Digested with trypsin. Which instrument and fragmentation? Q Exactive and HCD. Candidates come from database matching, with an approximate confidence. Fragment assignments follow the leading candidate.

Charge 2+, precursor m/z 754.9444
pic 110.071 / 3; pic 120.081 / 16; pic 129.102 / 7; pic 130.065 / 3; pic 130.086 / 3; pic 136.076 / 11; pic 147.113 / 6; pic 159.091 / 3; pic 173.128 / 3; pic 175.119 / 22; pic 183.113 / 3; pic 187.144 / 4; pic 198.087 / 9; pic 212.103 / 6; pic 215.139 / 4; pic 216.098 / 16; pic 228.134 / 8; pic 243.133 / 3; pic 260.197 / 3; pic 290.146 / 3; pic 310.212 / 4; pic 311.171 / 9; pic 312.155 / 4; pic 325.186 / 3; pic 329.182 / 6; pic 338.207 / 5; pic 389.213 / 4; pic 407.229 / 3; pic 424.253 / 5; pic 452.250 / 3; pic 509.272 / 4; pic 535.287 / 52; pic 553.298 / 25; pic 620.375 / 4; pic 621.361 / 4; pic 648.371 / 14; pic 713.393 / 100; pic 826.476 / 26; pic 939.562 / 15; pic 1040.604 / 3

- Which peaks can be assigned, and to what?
  y1 +R at 175.119 | y2 +D at 290.146 | y3 +V at 389.213 | y6 +PNI at 713.393 | y7 +I at 826.476 | y8 +L at 939.562 | y9 +T at 1040.604 | b3-NH3 at 338.207 | b4-NH3 at 452.250 | b5-NH3 at 553.298 | internal TL-CO at 187.144 | internal NT-H2O at 198.087 | internal PN at 212.103 | internal TL at 215.139 | internal NT at 216.098 | internal IN at 228.134 | internal INT-H2O at 311.171 | internal IPN at 325.186 | internal INT at 329.182 | internal PNIV at 424.253

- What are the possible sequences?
  QLINTLIPNIVDR (99%)

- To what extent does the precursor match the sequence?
  A theoretical m/z of 754.9434 puts the error at +1.3 ppm.

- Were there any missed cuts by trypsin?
  There are none.